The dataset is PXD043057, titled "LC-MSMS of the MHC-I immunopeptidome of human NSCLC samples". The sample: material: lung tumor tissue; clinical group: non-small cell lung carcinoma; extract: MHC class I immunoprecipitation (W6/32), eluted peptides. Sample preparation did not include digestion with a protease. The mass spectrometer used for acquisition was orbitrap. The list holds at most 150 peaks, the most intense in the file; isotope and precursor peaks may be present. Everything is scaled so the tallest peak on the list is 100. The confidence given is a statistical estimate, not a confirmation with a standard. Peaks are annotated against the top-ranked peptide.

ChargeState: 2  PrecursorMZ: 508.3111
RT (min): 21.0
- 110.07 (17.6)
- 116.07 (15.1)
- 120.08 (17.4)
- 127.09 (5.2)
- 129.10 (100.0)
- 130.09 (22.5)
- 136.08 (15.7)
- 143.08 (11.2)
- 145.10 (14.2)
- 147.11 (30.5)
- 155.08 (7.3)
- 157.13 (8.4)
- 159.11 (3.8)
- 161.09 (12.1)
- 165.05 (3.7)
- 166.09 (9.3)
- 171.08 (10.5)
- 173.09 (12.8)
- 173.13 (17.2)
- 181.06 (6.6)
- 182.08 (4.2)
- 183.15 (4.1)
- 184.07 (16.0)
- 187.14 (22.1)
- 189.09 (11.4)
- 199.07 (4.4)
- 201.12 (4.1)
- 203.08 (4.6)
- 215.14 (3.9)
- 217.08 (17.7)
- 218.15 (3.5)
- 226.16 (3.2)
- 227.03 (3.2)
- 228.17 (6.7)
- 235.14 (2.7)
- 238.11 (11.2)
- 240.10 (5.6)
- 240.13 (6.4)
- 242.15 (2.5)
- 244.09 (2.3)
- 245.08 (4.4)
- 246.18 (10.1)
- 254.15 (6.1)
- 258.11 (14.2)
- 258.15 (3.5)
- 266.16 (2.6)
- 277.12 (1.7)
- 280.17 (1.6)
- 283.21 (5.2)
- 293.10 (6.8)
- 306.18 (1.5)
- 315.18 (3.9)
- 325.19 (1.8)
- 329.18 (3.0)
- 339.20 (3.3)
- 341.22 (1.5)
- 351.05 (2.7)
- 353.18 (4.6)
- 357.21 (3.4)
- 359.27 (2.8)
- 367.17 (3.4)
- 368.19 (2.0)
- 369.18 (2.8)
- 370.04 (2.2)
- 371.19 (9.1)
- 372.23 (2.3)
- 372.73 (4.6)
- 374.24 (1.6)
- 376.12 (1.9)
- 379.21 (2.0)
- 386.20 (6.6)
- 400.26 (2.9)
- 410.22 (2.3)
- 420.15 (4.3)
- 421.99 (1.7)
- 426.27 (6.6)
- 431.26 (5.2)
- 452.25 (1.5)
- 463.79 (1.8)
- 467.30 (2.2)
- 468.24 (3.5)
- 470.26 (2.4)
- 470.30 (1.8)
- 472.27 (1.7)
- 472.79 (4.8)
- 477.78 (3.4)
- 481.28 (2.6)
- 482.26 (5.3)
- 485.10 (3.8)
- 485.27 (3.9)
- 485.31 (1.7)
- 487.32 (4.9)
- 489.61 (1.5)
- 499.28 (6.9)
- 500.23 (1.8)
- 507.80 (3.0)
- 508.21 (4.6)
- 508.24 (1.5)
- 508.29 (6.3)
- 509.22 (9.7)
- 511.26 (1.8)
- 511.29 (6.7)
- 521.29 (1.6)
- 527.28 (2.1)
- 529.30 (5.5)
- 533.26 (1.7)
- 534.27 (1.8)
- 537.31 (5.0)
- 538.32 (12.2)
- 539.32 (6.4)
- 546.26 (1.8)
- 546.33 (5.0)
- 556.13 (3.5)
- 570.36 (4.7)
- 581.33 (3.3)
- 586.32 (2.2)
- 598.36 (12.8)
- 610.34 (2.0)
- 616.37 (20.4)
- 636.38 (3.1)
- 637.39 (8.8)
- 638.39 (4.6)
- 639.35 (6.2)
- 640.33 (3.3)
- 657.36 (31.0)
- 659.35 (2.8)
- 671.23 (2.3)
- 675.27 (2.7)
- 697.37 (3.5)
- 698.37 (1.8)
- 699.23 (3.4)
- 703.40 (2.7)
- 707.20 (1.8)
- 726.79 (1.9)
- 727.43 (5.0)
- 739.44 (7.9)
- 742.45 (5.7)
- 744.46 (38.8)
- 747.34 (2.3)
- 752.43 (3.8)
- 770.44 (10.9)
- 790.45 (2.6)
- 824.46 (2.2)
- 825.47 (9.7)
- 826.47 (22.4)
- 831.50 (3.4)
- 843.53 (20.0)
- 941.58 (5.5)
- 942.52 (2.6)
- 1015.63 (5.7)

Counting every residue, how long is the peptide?
9 residues long.

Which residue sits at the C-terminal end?
Lysine (K)

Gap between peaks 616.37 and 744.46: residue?
Subtraction gives 128.09, which matches the residue mass of lysine (K) (128.09).

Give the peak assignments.
- y1, 147.11
- y2, 246.18
- y3, 359.27
- y4, 487.32
- y5, 616.37
- y6, 744.46
- y6^2, 372.73
- y7, 843.53
- y8^2, 472.79
- b2, 173.09
- b4, 400.26
- b5, 529.30
- b6, 657.36
- b6^2, 329.18
- b7, 770.44
- y1-H2O, 129.10
- y1-NH3, 130.09
- y2-H2O, 228.17
- y4-NH3, 470.30
- y5-H2O, 598.36
- y6-NH3, 727.43
- y8-H2O^2, 463.79
- b2-H2O, 155.08
- b3-H2O, 254.15
- b5-H2O, 511.29
- b6-H2O, 639.35
- b6-NH3, 640.33
- b7-H2O, 752.43
- a2, 145.10
- a7, 742.45
- VKE-H2O internal, 339.20
- QIV internal, 341.22
- EQI-H2O internal, 353.18
- VKE internal, 357.21
- KEQ-H2O internal, 368.19
- EQI internal, 371.19
- KEQ internal, 386.20
- EQIV internal, 470.26
- VKEQ internal, 485.27

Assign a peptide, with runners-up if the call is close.
1. ATVKEQIVK | confident